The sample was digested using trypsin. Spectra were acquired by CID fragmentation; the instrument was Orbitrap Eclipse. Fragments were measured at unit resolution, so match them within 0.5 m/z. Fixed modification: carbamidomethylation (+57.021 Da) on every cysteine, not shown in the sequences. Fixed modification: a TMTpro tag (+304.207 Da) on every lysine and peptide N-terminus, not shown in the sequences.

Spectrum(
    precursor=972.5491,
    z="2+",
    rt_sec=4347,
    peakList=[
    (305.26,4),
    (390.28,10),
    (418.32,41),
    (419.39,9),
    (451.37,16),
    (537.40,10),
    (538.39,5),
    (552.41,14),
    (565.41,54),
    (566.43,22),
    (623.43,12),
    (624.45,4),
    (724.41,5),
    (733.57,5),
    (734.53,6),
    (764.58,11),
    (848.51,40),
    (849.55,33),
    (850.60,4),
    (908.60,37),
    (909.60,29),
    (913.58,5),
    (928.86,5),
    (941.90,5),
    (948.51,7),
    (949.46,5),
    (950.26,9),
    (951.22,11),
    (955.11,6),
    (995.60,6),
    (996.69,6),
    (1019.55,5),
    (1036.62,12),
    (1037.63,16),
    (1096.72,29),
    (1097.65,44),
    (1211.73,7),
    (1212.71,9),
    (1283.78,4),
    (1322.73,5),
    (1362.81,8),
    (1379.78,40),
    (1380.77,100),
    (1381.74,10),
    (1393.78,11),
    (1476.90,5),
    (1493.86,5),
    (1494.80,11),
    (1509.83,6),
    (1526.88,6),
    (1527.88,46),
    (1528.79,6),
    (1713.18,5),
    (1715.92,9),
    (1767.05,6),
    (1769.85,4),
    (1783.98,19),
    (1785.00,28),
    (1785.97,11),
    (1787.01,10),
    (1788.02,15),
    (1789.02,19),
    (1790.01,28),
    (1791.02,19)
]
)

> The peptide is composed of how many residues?
13 residues.

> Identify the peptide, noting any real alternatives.
LFPADTSPSTATK
How sure: very strong

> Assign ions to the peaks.
565.41 b2 | 418.32 b1 | 1379.78 y11 | 848.51 b5 | 908.60 y6 | 1096.72 y8 | 566.43 b2 isotope | 451.37 y1 | 552.41 y2 | 623.43 y3 | 1036.62 b7 | 537.40 a2 | 390.28 a1 | 419.39 b1 isotope | 1362.81 y11-NH3 | 1211.73 y9 | 995.60 y7 | 1509.83 y12-NH3 | 1526.88 y12 | 733.57 b4 | 724.41 y4 | 1493.86 b12 | 1019.55 b7-NH3 | 624.45 y3 isotope

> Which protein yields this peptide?
Zinc finger CCHC domain-containing protein 8 (ZCCHC8, Q6NZY4), residues 643 to 655.

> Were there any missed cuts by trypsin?
It has none.

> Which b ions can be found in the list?
b1, b2, b4, b5, b7 and b12.

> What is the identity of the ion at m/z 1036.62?
The signal at m/z 1036.62 corresponds to b7, namely the first 7 residues (LFPADTS), charge 1+.